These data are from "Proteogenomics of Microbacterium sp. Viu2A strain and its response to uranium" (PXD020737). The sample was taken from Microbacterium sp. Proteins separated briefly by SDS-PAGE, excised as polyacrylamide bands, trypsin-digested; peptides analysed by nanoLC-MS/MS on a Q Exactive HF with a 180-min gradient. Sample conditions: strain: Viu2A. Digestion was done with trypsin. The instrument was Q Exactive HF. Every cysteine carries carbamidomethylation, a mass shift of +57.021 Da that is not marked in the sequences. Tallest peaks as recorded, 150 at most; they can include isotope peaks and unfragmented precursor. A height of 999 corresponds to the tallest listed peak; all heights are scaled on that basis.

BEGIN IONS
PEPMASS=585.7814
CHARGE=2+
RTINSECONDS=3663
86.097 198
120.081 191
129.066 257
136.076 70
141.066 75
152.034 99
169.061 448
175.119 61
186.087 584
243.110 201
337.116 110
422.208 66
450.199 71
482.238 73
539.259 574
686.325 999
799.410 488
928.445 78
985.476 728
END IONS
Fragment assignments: immonium L/I (86.097); immonium F (120.081); immonium Y (136.076); b2-17 (169.061); y1 (175.119); b2 (186.087); b3 (243.110); y4 (482.238); y5 (539.259); y6 (686.325); y7 (799.410); y8 (928.445); y9 (985.476)
Leading candidate: GQGEIFGSYGR - very strong
Precursor error: +1.5 ppm
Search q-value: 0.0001
Precursor neutral mass: 1169.548 Da
Residues whose order the peaks leave open: G1-Q2, S8-G10